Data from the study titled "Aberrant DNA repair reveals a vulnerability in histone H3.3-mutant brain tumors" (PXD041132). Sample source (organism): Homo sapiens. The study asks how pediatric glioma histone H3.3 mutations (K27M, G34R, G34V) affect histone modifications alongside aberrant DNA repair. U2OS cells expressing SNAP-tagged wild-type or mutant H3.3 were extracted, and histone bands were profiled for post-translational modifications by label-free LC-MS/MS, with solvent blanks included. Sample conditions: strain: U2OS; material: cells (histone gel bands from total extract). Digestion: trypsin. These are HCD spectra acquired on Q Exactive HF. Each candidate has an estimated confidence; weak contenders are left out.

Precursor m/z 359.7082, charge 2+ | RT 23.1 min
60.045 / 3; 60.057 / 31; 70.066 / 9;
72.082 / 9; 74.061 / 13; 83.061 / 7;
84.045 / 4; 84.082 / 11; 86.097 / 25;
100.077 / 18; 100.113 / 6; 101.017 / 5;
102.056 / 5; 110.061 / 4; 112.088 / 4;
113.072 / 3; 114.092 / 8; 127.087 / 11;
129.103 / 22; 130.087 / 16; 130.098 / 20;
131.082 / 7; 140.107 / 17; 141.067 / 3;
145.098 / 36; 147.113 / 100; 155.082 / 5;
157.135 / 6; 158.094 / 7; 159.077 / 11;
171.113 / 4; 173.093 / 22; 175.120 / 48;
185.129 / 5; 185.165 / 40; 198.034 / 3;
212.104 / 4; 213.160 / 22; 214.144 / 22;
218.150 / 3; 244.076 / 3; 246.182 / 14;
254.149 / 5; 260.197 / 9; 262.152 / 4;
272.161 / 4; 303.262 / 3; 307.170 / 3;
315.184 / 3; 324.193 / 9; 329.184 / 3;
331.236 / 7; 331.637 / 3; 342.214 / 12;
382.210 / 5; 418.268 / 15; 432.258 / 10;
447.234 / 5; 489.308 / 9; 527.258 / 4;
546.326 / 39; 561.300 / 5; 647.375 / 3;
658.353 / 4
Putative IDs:
* ATGASK[+56.0262]K: 90%
Modifications: propionylation on K6
Monoisotopic mass: 717.4021 Da
Share of listed intensity explained: 41%
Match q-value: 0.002
From protein: Histone H1.1 (H1-1, Q02539)
Taxon: Homo sapiens
Neutral mass: 717.402 Da
Residues whose order the peaks leave open: none
Annotated peaks: immonium S 60.045, immonium T 74.061, immonium K-NH3 84.082, y1-H2O 129.103, y1-NH3 130.087, a2 145.098, y1 147.113, b2-H2O 155.082, b2 173.093, b3-H2O 212.104, y6-H2O²⁺ 315.184, y6²⁺ 324.193, y2 331.236, y3 418.268, y4 489.308, y5 546.326, y6 647.375